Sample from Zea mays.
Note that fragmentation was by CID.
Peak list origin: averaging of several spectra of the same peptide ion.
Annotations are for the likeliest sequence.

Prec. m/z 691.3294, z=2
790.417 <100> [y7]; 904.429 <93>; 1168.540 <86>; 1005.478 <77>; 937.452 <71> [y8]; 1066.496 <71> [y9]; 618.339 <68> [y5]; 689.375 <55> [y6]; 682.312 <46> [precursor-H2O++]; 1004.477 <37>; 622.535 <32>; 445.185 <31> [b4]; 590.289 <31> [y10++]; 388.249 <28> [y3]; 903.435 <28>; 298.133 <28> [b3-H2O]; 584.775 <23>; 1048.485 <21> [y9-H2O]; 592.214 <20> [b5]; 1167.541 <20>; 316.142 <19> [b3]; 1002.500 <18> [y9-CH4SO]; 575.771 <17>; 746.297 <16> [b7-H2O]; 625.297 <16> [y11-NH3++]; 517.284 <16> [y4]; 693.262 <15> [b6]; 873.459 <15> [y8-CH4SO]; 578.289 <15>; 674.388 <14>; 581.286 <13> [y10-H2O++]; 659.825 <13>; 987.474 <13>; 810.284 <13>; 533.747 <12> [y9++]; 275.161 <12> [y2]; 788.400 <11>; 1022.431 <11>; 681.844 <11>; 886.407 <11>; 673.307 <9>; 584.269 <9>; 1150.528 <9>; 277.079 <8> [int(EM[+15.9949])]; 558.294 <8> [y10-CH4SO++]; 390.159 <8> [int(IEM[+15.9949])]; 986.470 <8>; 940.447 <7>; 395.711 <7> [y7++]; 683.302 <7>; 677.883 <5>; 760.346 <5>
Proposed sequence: DSIEM[+15.9949]TATELQK
Confidence: 99%
Modifications: oxidation on M5 | Calculated monoisotopic mass: 1380.6443 Da | Order taken from the database: D1-S2, Q11-K12